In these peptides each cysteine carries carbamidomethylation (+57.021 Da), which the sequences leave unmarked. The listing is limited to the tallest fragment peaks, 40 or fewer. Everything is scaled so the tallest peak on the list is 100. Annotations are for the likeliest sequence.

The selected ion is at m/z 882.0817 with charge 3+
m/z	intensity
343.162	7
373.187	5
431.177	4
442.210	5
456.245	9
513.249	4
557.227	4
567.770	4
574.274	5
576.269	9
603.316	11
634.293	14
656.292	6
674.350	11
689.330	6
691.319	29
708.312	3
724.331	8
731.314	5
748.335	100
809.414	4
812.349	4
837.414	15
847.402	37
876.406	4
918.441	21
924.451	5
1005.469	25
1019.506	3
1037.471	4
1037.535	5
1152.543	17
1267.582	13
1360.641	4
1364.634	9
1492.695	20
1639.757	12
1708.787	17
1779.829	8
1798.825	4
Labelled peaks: int(N[Deamidated]GAV) at 343.16, int(PQF) at 373.19, int(SIDD) at 431.18, b5 at 456.25, y12-H2O++ at 567.77, b6 at 603.32, y6 at 634.29, b7 at 674.35, y14++ at 689.33, y7 at 691.32, y8-NH3 at 731.31, y8 at 748.34, a8 at 809.41, b8 at 837.41, y9 at 847.40, p-NH3+++ at 876.41, y10 at 918.44, b9 at 924.45, y11 at 1005.47, b10-H2O at 1019.51, b10 at 1037.54, b11 at 1152.54, b12 at 1267.58, y14-NH3 at 1360.64, b13 at 1364.63, b14 at 1492.70, b15 at 1639.76, b16-H2O at 1708.79, b17-H2O at 1779.83
Potential peptides: {"LN[Deamidated]GAVFAYSIDDPQFSAVGGGSNSNR": "90%"}
Molecular formula: C114H170N32O41; Precursor mass error: +1.2 ppm; Bond coverage: 16 of 25

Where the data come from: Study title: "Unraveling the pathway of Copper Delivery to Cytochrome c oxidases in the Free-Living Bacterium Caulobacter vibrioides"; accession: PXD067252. Taxonomy: Caulobacter vibrioides NA1000. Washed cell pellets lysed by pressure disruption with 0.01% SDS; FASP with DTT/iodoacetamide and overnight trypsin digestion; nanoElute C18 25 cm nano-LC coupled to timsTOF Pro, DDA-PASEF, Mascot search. The sample: strain: NA1000; material: whole cells. The peptides result from digestion with trypsin. For these measurements the instrument was timsTOF Pro.